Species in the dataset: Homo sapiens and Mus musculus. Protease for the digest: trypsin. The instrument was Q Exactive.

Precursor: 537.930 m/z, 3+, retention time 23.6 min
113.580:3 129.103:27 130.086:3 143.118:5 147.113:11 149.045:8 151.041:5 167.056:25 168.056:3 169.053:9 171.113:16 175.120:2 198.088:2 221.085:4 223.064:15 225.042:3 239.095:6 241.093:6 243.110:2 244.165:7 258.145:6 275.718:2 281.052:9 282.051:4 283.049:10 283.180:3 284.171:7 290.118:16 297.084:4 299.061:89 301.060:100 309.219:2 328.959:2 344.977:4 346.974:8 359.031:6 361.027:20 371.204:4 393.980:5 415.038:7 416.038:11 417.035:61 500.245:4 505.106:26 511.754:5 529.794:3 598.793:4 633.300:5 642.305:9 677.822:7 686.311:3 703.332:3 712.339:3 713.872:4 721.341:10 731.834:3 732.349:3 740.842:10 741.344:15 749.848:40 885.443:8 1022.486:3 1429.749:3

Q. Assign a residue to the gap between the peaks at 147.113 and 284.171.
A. The spacing comes out at 137.058. That corresponds to histidine (H), residue mass 137.059.

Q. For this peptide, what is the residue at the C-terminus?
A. Lysine [K].

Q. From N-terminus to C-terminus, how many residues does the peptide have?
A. Residues: 16.

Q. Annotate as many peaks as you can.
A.
147.11 y(1)
284.17 y(2)
371.20 y(3)
500.25 y(4)
885.44 y(8)
511.75 y(9)(2+)
598.79 y(11)(2+)
642.31 y(12)(2+)
677.82 y(13)(2+)
721.34 y(14)(2+)
749.85 y(15)(2+)
171.11 b(2)
258.15 b(3)
129.10 y(1)-H2O
130.09 y(1)-NH3
633.30 y(12)-H2O(2+)
712.34 y(14)-H2O(2+)
740.84 y(15)-H2O(2+)
143.12 a(2)
741.34 y(15)-H2O(2+) isotope

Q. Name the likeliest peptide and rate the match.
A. LGSASSSHGSIQESHK
Posterior probability: 99%
Alternatives: n/a

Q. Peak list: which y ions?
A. y1, y2, y3, y4, y8, y9, y11, y12, y13, y14 and y15.

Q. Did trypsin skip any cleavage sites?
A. Zero missed sites.